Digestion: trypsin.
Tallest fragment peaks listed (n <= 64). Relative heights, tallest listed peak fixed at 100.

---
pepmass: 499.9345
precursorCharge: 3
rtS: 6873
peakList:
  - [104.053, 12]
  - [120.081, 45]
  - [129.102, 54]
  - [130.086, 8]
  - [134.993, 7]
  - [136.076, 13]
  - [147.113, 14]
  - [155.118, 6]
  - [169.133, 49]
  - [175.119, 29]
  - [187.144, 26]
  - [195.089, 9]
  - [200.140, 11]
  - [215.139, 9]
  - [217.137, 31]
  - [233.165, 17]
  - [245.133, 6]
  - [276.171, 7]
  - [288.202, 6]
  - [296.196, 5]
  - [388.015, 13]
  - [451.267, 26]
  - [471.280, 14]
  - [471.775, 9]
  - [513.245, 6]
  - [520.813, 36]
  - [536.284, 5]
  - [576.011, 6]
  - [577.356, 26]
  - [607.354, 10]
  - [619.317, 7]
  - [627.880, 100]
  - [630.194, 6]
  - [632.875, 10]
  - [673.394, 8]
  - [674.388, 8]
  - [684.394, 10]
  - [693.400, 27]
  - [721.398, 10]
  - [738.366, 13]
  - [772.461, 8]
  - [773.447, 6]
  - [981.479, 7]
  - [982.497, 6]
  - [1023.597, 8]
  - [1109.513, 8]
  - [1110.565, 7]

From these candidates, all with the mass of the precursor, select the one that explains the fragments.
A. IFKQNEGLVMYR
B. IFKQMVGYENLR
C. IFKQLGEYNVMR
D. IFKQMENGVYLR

IFKQMENGVYLR, candidate D. Matched b and y ions by option: 3 for A, 4 for B, 3 for C and 7 for D.

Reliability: confident
Fragment assignments: immonium F = 120.081 | y1 = 175.119 | y3 = 451.267 | a2 = 233.165 | immonium Y = 136.076 | immonium M = 104.053 | y6 = 721.398 | y5 = 607.354 | y8 = 981.479 | y10^2 = 619.317 | y2 = 288.202